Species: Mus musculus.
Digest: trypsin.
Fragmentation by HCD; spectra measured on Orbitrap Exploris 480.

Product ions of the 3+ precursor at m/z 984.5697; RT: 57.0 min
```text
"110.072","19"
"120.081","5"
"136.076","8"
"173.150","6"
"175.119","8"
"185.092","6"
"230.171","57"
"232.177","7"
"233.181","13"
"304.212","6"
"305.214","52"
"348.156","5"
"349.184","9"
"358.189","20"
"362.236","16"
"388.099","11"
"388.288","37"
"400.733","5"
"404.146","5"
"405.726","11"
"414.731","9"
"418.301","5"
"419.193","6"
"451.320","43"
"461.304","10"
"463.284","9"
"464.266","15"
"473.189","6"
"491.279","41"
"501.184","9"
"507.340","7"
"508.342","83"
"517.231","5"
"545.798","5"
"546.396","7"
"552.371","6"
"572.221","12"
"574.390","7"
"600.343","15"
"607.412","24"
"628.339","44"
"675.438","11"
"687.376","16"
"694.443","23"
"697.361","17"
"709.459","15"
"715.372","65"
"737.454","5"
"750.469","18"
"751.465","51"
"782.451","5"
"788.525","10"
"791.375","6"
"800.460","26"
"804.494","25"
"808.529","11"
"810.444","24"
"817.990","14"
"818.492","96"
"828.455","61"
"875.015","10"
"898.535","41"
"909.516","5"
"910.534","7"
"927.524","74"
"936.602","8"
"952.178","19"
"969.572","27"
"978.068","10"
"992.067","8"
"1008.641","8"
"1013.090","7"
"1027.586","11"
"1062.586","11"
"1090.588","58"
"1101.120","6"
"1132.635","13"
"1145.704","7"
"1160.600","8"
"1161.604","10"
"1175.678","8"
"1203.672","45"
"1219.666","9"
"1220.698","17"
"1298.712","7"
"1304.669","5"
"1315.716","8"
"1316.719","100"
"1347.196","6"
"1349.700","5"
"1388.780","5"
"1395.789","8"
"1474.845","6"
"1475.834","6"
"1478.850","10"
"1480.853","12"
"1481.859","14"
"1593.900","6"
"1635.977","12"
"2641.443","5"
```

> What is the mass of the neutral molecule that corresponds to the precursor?
Neutral mass: 2950.687 Da; formula: (m/z − 1.00728) × 3.

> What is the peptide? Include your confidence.
(tmtpro)-GEHSIVYLK(tmtpro)PSYAFGSVGK(tmtpro) (0.99)

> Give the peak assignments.
Imm-H 110.072 | Imm-F 120.081 | Imm-Y 136.076 | internal PS 185.092 | y3++ 304.212 | intact tag 305.214 | internal PSY 348.156 | b4-H2O++ 349.184 | b4++ 358.189 | b1 362.236 | b5-H2O++ 405.726 | b5++ 414.731 | internal PSYA 419.193 | y1 451.320 | a2 463.284 | b6++ 464.266 | b2 491.279 | y2 508.342 | b7++ 545.798 | internal LK(tmtpro) 546.396 | a3 600.343 | y3 607.412 | b3 628.339 | a4 687.376 | y4 694.443 | b4-H2O 697.361 | internal YLK(tmtpro) 709.459 | b4 715.372 | y5 751.465 | a5 800.460 | internal VYLK(tmtpro) 808.529 | b5-H2O 810.444 | b9++ 818.492 | b5 828.455 | y11++ 875.015 | y6 898.535 | b6-H2O 909.516 | b11++ 910.534 | b6 927.524 | y7 969.572 | b12++ 992.067 | y13++ 1013.090 | b13++ 1027.586 | a7 1062.586 | b7 1090.588 | b14++ 1101.120 | y8 1132.635 | a8 1175.678 | b8 1203.672 | y9 1219.666 | y10-H2O 1298.712 | y10 1316.719 | b9 1635.977